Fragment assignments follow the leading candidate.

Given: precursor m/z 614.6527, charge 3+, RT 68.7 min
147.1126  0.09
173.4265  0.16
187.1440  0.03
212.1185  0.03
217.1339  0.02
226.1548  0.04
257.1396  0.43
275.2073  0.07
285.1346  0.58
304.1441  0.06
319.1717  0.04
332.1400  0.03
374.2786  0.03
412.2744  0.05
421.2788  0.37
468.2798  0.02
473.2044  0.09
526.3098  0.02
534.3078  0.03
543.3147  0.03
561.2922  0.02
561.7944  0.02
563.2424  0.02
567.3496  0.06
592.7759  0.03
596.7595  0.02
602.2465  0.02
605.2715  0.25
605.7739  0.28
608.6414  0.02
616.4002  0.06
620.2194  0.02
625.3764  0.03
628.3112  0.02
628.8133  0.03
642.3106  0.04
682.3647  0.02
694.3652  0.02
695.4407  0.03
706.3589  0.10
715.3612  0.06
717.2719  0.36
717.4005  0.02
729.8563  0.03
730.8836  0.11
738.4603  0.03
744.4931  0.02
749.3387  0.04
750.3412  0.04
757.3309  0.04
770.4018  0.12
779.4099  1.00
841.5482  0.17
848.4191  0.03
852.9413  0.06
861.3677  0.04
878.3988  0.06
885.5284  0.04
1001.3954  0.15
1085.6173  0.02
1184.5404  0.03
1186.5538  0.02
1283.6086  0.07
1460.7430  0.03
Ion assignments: y_1 (147.1126); y_2 (275.2073); y_3 (374.2786); y_5 (616.4002); y_6 (744.4931); y_7 (841.5482); y_7²⁺ (421.2788); y_9 (1085.6173); y_9²⁺ (543.3147); y_11²⁺ (682.3647); y_12 (1460.7430); y_12²⁺ (730.8836); y_13²⁺ (779.4099); y_14²⁺ (852.9413); b_2 (285.1346); b_5 (642.3106); b_6 (757.3309); b_8 (1001.3954); b_14²⁺ (848.4191); y_7-H2O²⁺ (412.2744); y_9-H2O²⁺ (534.3078); y_13-H2O²⁺ (770.4018); b_10-NH3²⁺ (605.2715); a_2 (257.1396); precursor-H2O³⁺ (608.6414); int(PK) (226.1548); int(PKEL) (468.2798); int(PPYD) (473.2044); int(PKELV) (567.3496); int(PPYDE) (602.2465); int(PYDED) (620.2194); int(PKELVK) (695.4407); int(PPYDED) (717.2719); b_10-NH3²⁺ isotope (605.7739)
Candidates:
1. HFPPYDEDPKELVKK - almost certain, 99%
Chemical formula: C86H128N20O25; Monoisotopic mass: 1840.9359 Da; Explained intensity: 80%; Cleavages seen: 12 of 14; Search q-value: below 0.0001

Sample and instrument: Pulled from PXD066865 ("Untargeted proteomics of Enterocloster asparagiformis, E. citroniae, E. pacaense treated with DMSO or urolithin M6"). Experimental condition: material: cell lysate; treatment: vehicle (DMSO); time: 4 h. The protein sample was treated with trypsin for digestion. Spectrometer: Orbitrap Fusion.